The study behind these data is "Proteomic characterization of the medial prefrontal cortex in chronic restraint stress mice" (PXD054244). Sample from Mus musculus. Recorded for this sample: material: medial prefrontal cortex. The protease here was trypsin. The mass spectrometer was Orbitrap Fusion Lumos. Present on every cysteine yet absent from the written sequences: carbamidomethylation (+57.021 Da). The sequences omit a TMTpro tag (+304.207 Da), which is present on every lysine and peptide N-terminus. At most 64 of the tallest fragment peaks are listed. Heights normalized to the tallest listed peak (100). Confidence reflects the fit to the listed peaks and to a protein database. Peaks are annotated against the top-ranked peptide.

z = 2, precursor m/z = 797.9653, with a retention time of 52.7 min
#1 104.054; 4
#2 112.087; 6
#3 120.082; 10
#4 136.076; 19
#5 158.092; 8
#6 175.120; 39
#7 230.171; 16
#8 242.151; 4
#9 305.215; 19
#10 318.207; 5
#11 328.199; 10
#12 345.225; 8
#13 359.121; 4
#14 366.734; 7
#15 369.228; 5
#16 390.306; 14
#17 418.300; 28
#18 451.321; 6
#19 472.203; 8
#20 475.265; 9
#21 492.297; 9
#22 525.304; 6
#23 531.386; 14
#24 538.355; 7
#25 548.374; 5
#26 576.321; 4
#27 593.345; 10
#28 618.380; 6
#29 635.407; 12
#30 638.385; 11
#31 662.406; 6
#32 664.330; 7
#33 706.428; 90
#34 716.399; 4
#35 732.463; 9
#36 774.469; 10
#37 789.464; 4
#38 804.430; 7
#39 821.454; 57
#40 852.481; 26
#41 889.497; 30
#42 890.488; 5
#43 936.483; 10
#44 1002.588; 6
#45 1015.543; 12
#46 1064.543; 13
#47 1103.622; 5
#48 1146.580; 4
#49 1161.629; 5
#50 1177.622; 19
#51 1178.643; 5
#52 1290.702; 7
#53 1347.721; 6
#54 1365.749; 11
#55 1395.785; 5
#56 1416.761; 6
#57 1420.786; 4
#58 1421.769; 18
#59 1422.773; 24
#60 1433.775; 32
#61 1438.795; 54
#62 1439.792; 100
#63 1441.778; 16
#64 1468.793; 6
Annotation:
  175.120 y1+
  345.225 y3+
  492.297 y4+
  593.345 y5+
  706.428 y6+
  821.454 y7+
  936.483 y8+
  1064.543 y9+
  1177.622 y10+
  418.300 b1+
  531.386 b2+
  774.469 b4+
  889.497 b5+
  1002.588 b6+
  1103.622 b7+
  1420.786 b10+
  158.092 y1-NH3+
  328.199 y3-NH3+
  475.265 y4-NH3+
  576.321 y5-NH3+
  804.430 y7-NH3+
  1290.702 b9-NH3+
  390.306 a1+
  242.151 int(LQ)
  359.121 int(QDD)
  472.203 int(LQDD)
  112.087 imm. R-NH3
  120.082 imm. F
  305.215 intact tag
Sequences that fit:
  LLQDDITFGLR | 0.99
Theoretical neutral mass: 1593.9051 Da
Error: +6.9 ppm
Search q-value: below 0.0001
Source protein: Protein piccolo (Pclo, Q9QYX7)
Position in protein: 4164-4174
Observed mass: 1593.916 Da
Residues whose order the peaks leave open: G9-L10